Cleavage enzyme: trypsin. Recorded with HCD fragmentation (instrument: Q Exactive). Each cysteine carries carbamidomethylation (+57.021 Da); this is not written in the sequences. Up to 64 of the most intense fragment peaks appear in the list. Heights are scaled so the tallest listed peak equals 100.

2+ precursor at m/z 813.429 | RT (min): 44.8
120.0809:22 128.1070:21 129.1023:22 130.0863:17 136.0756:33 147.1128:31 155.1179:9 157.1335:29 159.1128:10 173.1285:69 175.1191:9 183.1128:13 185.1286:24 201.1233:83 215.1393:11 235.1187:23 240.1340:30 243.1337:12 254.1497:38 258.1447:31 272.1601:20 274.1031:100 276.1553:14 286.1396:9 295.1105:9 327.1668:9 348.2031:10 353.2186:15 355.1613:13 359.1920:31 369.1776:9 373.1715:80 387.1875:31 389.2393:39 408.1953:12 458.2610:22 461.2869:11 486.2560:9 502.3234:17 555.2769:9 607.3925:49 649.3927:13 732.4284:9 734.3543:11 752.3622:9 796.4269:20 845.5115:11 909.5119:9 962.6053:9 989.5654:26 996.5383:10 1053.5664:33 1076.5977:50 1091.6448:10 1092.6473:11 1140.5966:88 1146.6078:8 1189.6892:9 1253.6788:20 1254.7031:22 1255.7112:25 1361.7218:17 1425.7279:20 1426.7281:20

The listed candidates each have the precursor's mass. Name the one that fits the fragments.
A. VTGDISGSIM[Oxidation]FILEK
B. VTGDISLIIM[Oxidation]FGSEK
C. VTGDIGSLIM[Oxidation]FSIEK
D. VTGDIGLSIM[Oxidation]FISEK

A, which is VTGDISGSIM[Oxidation]FILEK. Matched b and y ions by option: 16 for A, 10 for B, 11 for C and 9 for D.

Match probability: 0.99
Ion assignments: y1 147.1128; y2 276.1553; y3 389.2393; y4 502.3234; y5 649.3927; y6 796.4269; y7 909.5119; y8 996.5383; y9 1053.5664; y10 1140.5966; y11 1253.6788; y13 1425.7279; b2 201.1233; b3 258.1447; b4 373.1715; b5 486.2560; y1-18 129.1023; y1-17 130.0863; y6-64 732.4284; y7-64 845.5115; y9-64 989.5654; y10-64 1076.5977; y11-64 1189.6892; y13-64 1361.7218; b2-18 183.1128; b3-18 240.1340; b4-18 355.1613; b6-18 555.2769; a2 173.1285; a5 458.2610; internal-LE-28 215.1393; internal-LE 243.1337; internal-TGD 274.1031; internal-GDI 286.1396; internal-M[Oxidation]F 295.1105; internal-TGDI 387.1875; internal-IM[Oxidation]F 408.1953; imm(F) 120.0809; y13 iso1 1426.7281